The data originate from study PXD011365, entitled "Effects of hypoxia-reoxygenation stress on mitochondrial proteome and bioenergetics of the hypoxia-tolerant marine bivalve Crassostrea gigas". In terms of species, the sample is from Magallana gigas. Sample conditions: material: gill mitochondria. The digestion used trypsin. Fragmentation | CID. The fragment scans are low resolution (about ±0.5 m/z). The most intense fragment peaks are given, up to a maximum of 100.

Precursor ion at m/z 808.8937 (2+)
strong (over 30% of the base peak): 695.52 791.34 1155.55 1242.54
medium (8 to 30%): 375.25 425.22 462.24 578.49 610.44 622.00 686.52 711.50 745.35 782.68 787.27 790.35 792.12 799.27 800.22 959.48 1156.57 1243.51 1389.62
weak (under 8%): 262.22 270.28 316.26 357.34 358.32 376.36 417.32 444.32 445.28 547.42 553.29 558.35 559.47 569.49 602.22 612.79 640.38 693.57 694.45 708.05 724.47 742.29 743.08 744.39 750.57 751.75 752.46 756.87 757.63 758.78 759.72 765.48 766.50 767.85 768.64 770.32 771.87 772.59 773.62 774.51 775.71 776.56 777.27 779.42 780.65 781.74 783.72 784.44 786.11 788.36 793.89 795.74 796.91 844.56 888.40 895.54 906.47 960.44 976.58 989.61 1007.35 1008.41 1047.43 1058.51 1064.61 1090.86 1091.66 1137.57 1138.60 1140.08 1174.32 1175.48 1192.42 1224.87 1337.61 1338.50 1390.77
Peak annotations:
- 262.22: y2
- 425.22: y3
- 553.29: y4
- 610.44: y5
- 711.50: y6
- 959.48: y8
- 1058.51: y9
- 1155.55: y10
- 578.49: y10^2
- 1242.54: y11
- 622.00: y11^2
- 1389.62: y12
- 695.52: y12^2
- 375.25: b3
- 462.24: b4
- 906.47: b8
- 1064.61: b10
- 1137.57: y10-H2O
- 686.52: y12-H2O^2
- 444.32: b4-H2O
- 640.38: b6-H2O
- 787.27: b7-H2O
- 888.40: b8-H2O
- 1047.43: b10-NH3
- 1175.48: b11-NH3
- 1337.61: b12-H2O
- 376.36: b3 M+1
- 960.44: y8 M+1
- 1156.57: y10 M+1
- 1243.51: y11 M+1
- 1390.77: y12 M+1
First choice: NLFSPVM(+15.99)TTGQYSR
How sure: 99%
Calculated monoisotopic mass: 1615.7664 Da; Mass error: +4.0 ppm; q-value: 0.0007